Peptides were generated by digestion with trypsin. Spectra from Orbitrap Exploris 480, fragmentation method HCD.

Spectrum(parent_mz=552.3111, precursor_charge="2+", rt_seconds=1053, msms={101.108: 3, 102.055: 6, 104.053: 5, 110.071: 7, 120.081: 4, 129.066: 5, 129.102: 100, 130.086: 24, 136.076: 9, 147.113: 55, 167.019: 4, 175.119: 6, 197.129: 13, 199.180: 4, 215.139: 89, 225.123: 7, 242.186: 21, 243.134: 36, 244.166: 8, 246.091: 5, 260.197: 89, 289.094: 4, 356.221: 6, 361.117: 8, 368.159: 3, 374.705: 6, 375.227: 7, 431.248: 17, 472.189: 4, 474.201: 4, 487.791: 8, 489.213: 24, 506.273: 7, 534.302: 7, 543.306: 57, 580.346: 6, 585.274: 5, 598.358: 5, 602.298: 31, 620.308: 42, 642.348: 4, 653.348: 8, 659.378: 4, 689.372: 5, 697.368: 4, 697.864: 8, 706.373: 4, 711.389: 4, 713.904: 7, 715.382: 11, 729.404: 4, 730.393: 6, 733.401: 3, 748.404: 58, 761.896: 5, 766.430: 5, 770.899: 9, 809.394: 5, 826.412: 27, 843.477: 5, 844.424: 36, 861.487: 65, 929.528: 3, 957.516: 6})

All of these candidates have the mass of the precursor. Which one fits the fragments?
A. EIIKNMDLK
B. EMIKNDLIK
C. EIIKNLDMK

Choice A (EIIKNMDLK). b and y ions that find a matching peak: 15 for A, 5 for B and 12 for C.

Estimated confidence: very strong, 99%
Peak identities:
y1	147.113
y2	260.197
y3	375.227
y5	620.308
y6	748.404
y6++	374.705
y7	861.487
y7++	431.248
y8++	487.791
b2	243.134
b3	356.221
b5	598.358
b6	729.404
b7	844.424
b8	957.516
y1-H2O	129.102
y1-NH3	130.086
y2-H2O	242.186
y5-H2O	602.298
y6-H2O	730.393
y7-H2O	843.477
b2-H2O	225.123
b5-H2O	580.346
b6-H2O	711.389
b7-H2O	826.412
a1	102.055
a2	215.139
precursor-H2O++	543.306
int NM	246.091
int NMD	361.117
int NMDL	474.201
int KNMD	489.213
K immonium	101.108
M immonium	104.053